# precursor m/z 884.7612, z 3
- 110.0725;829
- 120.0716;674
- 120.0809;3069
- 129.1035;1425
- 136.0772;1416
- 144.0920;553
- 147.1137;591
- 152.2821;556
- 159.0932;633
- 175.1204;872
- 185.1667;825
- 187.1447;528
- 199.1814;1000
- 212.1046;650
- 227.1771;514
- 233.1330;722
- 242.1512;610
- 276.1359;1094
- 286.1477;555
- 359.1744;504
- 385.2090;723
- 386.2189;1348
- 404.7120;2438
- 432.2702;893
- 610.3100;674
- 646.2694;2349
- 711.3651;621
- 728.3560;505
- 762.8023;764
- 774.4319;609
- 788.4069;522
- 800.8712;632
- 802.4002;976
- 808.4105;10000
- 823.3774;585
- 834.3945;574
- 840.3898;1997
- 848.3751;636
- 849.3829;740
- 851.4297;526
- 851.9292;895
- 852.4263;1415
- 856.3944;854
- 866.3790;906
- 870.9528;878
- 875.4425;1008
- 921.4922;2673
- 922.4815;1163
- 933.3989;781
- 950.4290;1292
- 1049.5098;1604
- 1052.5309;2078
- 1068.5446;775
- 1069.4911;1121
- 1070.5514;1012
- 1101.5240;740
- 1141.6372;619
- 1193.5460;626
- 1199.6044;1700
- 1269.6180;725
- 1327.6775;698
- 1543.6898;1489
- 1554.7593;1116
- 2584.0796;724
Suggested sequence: QLKDNTC(triox)VVEFQFMLPTSHPNR (moderate)
Precursor neutral mass: 2651.262 Da
Identified fragments: 110.0725 = imm H | 120.0809 = imm F | 175.1204 = y1 | 212.1046 = internal PN | 242.1512 = b2 | 276.1359 = internal FQ | 386.2189 = y3 | 404.7120 = y7++ | 610.3100 = y5 | 711.3651 = y6 | 800.8712 = b13++ | 802.4002 = y13++ | 808.4105 = y7 | 851.9292 = y14++ | 852.4263 = y14++ iso1 | 866.3790 = b14++ | 921.4922 = y8 | 933.3989 = b8-NH3 | 950.4290 = b8 | 1049.5098 = b9 | 1052.5309 = y9 | 1199.6044 = y10 | 1327.6775 = y11

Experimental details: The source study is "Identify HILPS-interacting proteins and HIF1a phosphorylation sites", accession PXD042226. The material is from Homo sapiens. The sample: material: RNA pull-down eluate; treatment: bait: biotinylated antisense HILPS RNA (control). Proteins were cut into peptides with trypsin. The peptide ions were fragmented by HCD; the mass spectrometer was Q Exactive.